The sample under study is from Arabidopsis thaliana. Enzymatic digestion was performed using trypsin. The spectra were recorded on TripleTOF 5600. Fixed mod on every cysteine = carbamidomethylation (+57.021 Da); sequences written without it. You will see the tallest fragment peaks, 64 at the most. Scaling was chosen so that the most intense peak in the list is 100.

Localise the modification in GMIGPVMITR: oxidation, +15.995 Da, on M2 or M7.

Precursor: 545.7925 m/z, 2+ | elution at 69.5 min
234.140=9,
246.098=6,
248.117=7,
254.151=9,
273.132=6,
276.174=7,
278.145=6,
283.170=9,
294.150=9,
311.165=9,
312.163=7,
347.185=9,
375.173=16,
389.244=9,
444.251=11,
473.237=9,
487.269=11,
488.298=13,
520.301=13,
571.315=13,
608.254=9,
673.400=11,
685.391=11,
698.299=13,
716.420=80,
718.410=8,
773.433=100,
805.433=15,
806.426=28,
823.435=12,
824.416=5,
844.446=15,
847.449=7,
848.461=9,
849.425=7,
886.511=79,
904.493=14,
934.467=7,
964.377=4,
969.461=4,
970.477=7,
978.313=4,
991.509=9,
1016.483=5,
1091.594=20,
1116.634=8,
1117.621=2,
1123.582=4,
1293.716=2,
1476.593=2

Evidence: y6 at 716.420, y7 at 773.433 and y8 at 886.511. Fits M2. Does not fit M7. With the modification at M2, the peptide reads GM(ox)IGPVMITR.

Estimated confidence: almost certain, 99%
Interpreted peaks: 254.151 = b3-CH4SO, 375.173 = b4, 389.244 = y3, 520.301 = y4, 716.420 = y6, 773.433 = y7, 886.511 = y8